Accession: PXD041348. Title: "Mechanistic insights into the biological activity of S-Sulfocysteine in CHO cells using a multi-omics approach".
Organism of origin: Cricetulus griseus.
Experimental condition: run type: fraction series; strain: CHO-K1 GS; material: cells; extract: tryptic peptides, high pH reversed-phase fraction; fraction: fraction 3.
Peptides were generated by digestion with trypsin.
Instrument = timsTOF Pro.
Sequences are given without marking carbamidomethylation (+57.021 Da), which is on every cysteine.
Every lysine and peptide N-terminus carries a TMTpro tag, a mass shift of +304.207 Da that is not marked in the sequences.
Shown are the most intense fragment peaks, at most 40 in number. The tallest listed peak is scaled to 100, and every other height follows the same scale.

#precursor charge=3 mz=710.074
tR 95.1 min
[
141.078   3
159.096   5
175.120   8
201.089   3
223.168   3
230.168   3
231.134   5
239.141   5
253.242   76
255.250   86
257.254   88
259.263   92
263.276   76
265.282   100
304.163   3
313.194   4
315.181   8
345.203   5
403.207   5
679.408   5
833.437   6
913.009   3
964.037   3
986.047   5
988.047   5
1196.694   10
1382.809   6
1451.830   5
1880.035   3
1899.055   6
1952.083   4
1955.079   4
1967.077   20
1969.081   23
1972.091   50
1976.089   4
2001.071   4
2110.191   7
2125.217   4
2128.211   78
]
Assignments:
- y1, 175.120
- y2, 304.163
- y7, 833.437
- b6, 1196.694
- b8, 1382.809
- b9-18, 1451.830
- prec, 2128.211
Assignment: KTGTAEVSSILEER, more likely than not